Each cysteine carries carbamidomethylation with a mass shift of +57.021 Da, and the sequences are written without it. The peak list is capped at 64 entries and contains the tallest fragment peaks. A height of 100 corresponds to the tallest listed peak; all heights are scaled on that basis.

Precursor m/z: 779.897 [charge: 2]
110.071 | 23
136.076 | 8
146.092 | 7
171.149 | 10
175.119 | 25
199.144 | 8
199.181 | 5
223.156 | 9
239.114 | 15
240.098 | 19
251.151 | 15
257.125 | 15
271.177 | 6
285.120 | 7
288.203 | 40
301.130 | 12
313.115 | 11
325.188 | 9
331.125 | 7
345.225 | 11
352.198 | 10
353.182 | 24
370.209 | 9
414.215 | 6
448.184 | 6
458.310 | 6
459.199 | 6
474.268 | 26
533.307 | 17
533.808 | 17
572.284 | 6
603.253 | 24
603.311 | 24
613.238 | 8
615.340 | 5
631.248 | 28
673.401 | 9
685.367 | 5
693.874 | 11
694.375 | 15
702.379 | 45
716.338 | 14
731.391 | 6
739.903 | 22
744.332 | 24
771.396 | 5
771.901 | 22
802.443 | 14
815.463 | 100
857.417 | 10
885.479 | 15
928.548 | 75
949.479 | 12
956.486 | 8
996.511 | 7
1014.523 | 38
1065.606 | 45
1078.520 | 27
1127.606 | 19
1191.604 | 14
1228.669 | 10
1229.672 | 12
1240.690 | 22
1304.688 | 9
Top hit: GDGTYHLLVEGELR, 99%
Modified residues: none | Explained intensity: 62% | Backbone bonds with an ion: 10 of 13 | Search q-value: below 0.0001 | Order not shown by the fragments: G1-D2, G3-T4, G11-E12
Peak assignments: {"imm(H)": 110.07, "imm(Y)": 136.08, "y1": 175.12, "internal HL-28": 223.16, "internal HL": 251.15, "y2-17": 271.18, "y2": 288.20, "internal YH": 301.13, "b4-18": 313.12, "b4": 331.13, "internal YHL": 414.22, "internal GTYH": 459.20, "y4": 474.27, "y9^2": 533.31, "y9^2 iso1": 533.81, "a6": 603.25, "y5": 603.31, "b6-18": 613.24, "b6": 631.25, "y12^2": 693.87, "y12^2 iso1": 694.38, "y6": 702.38, "a7": 716.34, "b7": 744.33, "y7": 815.46, "b8": 857.42, "y8": 928.55, "b9": 956.49, "y9": 1065.61, "y10": 1228.67, "y10 iso1": 1229.67}

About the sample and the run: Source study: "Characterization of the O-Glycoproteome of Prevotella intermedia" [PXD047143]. Organism of origin: Prevotella intermedia ATCC 25611 = DSM 20706. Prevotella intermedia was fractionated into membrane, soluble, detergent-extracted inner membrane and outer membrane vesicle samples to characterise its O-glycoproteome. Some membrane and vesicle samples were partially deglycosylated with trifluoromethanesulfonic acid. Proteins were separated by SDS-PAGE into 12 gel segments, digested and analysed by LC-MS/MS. Conditions of this sample: strain: ATCC 25611. Cleaved with trypsin. The mass spectrometer used for acquisition was Orbitrap Fusion Lumos.